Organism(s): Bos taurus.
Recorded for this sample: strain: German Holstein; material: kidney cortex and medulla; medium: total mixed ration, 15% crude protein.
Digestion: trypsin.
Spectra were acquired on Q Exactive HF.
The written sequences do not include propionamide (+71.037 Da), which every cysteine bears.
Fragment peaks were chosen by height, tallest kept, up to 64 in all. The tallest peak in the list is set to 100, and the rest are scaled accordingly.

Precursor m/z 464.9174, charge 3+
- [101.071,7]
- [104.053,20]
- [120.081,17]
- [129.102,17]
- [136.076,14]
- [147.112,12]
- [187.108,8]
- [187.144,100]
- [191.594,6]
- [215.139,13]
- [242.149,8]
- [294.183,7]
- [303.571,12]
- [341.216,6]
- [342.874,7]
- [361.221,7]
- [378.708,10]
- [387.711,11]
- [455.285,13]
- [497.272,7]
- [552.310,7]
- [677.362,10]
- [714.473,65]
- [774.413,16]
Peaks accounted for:
147.11 y1+
677.36 y6+
774.41 y7+
387.71 y7++
242.15 b3+
341.22 b4+
129.10 y1-H2O+
378.71 y7-H2O++
101.07 a2+
497.27 PGTIQ internal
104.05 immonium M
120.08 immonium F
Suggested sequence: AGLVFMPGTIQMK 0.90
PTMs: none; Formula: C63H105N15O16S2; Theoretical neutral mass: 1391.7305 Da; Precursor mass error: -0.1 ppm; Cleavages seen: 5 of 12; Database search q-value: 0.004; Residues the ladder does not order: A1-L3, F5-M6, G8-M12